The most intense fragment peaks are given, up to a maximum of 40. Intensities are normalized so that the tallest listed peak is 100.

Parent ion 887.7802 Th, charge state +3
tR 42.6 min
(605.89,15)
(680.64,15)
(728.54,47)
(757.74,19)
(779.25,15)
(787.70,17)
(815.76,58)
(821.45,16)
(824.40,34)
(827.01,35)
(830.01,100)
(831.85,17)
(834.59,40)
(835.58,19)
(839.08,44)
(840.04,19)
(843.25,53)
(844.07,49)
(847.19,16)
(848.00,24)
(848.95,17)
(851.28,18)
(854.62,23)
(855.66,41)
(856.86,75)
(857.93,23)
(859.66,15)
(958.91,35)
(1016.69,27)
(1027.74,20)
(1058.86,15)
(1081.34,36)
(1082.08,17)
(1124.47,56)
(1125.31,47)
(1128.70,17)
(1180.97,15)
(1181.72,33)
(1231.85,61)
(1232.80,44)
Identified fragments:
y14++	728.54
y15++	779.25
y8	843.25
y19++	958.91
y20++	1016.69
y10	1027.74
y21++	1081.34
y22++	1124.47
y11	1128.70
y23++	1180.97
y24++	1231.85
Top hit: AQTLSEDSATTTPMVTPSSVSPKPTK (90%)
Mass error: -1.0 ppm; Intensity explained: 30%; Backbone bonds with an ion: 11 of 25; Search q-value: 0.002; Protein: Uncharacterized protein (TCDM_08028, V5BD50); Neutral mass: 2660.319 Da; Residues the ladder does not order: A1-Q2, S8-T11, P13-V15, P17-S18, S19-K26

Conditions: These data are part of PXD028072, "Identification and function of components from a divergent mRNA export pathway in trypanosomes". Species sampled: Trypanosoma cruzi Dm28c. Recorded for this sample: strain: Dm28c; genotype: wild type. For digestion, trypsin was used. The experiment used LTQ Orbitrap XL ETD as its mass spectrometer. Low-resolution MS/MS; allow 0.5 m/z on fragment masses.